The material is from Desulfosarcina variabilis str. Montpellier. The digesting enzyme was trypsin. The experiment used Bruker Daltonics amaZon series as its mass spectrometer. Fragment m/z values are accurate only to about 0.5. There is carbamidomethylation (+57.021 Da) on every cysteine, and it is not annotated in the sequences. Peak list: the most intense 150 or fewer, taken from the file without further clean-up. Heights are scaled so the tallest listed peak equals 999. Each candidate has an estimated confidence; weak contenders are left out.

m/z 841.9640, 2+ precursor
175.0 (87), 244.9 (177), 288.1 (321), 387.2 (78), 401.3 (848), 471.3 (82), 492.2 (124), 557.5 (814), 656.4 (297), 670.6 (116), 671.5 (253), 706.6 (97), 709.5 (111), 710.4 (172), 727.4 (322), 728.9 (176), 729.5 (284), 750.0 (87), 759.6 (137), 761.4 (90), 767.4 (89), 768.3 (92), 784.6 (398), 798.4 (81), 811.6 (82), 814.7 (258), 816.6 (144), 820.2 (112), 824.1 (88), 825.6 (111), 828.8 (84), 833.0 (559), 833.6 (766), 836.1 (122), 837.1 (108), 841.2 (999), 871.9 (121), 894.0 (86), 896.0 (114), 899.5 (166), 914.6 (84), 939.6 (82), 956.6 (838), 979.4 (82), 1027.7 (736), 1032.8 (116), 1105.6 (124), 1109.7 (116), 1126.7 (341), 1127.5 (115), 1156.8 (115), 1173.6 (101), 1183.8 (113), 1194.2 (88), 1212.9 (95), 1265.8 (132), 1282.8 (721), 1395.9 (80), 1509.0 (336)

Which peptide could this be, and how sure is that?
LLDEGQAGDNIGVLLR, 99%

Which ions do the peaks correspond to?
401.3  y3
956.6  y9
557.5  y5
1027.7  y10
1282.8  b13
833.0  p-H2O^2
784.6  y7
1126.7  b11
1509.0  b15
727.4  b7
656.4  b6
671.5  y13^2
710.4  b7-NH3
899.5  b9
1265.8  b13-NH3
670.6  y6
1109.7  b11-NH3
1127.5  b11 M+1
1183.8  b12
709.5  b7-H2O
1212.9  y12
767.4  b8-NH3
471.3  b4
939.6  y9-NH3
1395.9  b14

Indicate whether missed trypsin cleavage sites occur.
Missed sites: 0.

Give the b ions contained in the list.
b4, b6, b7, b9, b11, b12, b13, b14 and b15.